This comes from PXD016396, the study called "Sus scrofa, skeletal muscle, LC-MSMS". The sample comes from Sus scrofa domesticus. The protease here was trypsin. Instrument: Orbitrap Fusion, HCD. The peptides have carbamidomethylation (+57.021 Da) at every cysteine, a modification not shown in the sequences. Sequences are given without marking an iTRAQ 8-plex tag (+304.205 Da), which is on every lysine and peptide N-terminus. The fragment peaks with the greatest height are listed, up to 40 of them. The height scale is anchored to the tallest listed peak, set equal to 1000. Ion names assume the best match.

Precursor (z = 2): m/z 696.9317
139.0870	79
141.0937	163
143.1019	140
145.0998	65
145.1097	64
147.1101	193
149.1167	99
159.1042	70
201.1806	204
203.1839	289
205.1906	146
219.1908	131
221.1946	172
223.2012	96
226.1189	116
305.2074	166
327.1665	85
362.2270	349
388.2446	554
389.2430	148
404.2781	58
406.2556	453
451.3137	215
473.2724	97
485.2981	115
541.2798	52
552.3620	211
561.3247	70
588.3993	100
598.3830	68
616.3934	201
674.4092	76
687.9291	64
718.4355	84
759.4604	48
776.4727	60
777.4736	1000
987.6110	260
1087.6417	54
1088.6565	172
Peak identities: 226.1189 (int PQ); 327.1665 (int PQT); 389.2430 (y4++); 406.2556 (b1); 451.3137 (y1); 485.2981 (b2-H2O); 552.3620 (y2); 588.3993 (a3); 598.3830 (b3-H2O); 616.3934 (b3); 687.9291 (p-H2O++); 759.4604 (y4-H2O); 777.4736 (y4); 987.6110 (y6)
Peptide candidates:
1. TPIPQTK, probability 0.90
PTMs: only the fixed ones
Chemical formula: C49[13C]14H109N15[15N]2O17
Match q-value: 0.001
Neutral mass: 1391.849 Da
Stretches of unproven order: P2-I3, P4-Q5